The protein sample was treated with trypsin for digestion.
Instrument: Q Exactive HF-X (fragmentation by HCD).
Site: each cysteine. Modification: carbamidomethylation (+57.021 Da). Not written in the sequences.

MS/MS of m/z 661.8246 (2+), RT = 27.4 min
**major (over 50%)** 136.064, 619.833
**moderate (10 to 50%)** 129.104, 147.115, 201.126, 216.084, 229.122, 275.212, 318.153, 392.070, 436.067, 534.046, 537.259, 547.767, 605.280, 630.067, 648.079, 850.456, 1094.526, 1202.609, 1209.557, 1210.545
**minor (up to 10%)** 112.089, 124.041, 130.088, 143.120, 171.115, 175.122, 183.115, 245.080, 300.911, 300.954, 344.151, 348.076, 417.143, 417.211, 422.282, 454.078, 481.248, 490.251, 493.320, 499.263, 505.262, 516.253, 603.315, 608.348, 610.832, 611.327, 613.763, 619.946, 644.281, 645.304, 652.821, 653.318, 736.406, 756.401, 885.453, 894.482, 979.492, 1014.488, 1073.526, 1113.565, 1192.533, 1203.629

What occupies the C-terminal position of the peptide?
Lysine, symbol K.

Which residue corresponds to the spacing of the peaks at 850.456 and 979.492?
Taking the difference yields 129.036, in agreement with glutamate (E), residue mass 129.043.

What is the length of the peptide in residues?
The peptide has 11 residues.

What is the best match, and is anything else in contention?
  IDDENQDAFKK, high, 99%

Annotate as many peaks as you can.
y1-H2O = 129.104, y1-NH3 = 130.088, y1 = 147.115, a2 = 201.126, b2 = 229.122, y2 = 275.212, b3 = 344.151, y3 = 422.282, y8-H2O^2+ = 481.248, y8^2+ = 490.251, y4 = 493.320, y9^2+ = 547.767, y10^2+ = 605.280, y5 = 608.348, p-H2O^2+ = 652.821, p-H2O^2+ 13C = 653.318, y6 = 736.406, y7 = 850.456, y8 = 979.492, y9 = 1094.526, y10-NH3 = 1192.533, y10 = 1209.557

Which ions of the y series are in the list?
y1, y2, y3, y4, y5, y6, y7, y8, y9 and y10.

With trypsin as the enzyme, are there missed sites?
1 missed, following K10.

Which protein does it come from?
tRNA uridine(34) hydroxylase (trhO, A0AAW9K540, Carnobacterium maltaromaticum), residues 77 to 87.

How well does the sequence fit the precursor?
The calculated m/z comes out at 661.8148, for an error of +14.8 ppm.